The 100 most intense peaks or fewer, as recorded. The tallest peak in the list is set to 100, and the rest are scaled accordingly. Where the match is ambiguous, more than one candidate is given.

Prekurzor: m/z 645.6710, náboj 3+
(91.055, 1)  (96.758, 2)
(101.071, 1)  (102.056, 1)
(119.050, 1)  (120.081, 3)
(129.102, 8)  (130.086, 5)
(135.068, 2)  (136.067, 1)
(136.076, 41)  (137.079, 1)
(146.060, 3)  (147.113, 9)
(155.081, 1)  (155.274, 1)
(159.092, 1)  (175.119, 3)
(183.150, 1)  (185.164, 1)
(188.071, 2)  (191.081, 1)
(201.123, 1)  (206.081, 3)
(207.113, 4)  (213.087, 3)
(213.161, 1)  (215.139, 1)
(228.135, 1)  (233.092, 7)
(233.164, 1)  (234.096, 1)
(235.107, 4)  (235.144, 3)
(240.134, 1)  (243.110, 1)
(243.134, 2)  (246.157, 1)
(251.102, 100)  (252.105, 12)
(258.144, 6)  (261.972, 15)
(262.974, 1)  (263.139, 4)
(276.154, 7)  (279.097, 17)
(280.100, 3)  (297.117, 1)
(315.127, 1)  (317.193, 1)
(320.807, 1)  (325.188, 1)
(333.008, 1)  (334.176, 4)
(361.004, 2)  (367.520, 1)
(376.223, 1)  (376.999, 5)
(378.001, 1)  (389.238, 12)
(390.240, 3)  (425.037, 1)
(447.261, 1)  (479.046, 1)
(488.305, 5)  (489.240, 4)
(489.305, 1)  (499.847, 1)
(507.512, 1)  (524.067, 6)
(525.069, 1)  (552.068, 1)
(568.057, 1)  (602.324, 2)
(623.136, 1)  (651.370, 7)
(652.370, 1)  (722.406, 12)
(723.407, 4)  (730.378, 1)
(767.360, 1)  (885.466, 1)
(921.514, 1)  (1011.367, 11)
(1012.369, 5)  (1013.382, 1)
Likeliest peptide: EANQPINPDLIQLGDAAR, probability 90%
Modified residues: none | Chemical formula: C82H135N25O29 | Theoretical neutral mass: 1933.9858 Da | Precursor mass error: +2.8 ppm | Intensity explained: 4% | Backbone bonds with an ion: 8 of 17 | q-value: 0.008 | Protein match: RNA helicase (TRIADDRAFT_63563, B3RIS6) | Location: 447-464 | Neutral mass: 1933.991 Da
Marked peaks:
101.071: imm. Q
102.056: a1
175.119: y1
246.157: y2
297.117: b3-H2O
315.127: b3
317.193: y3
489.240: y5
602.324: y6
730.378: y7
767.360: b7

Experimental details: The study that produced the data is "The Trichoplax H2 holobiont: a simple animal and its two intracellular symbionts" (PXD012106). The sample is from Trichoplax sp. H2. Sample conditions: material: whole animals. Peptides were produced with trypsin as the protease. Data were collected with HCD fragmentation on Q Exactive.